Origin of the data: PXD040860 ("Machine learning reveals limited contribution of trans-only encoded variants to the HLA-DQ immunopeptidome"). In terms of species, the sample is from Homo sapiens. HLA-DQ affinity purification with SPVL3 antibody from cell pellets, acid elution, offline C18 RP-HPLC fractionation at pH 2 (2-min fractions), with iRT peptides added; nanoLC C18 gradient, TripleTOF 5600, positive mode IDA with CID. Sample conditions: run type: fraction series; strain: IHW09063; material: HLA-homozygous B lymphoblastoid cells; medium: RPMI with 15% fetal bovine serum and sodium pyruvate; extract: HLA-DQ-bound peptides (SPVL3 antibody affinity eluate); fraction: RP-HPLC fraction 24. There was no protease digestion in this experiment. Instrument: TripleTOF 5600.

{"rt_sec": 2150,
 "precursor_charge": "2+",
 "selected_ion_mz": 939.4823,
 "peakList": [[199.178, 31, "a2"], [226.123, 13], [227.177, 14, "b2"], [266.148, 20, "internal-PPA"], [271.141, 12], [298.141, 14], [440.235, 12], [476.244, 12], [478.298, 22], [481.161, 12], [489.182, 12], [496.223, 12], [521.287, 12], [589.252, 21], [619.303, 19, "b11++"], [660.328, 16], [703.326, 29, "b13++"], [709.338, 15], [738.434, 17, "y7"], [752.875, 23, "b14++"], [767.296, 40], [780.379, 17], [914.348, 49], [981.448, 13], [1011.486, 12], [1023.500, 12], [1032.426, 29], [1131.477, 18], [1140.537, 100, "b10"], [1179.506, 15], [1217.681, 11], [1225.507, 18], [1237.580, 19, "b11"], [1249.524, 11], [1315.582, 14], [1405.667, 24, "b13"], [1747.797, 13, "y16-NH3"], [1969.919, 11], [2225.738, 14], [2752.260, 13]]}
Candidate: IIFPNHACEDPPAVLLE
Posterior probability: 0.90
Other contenders: none found
Modifications: none
Chemical formula: C86H132N20O25S
Monoisotopic mass: 1876.9393 Da
Error: +5.7 ppm
Protein: Low-density lipoprotein receptor-related protein 10 (LRP10, Q7Z4F1)
Species: Homo sapiens
Observed mass: 1876.950 Da
Order taken from the database: F3-D10, P12-A13, L15-E17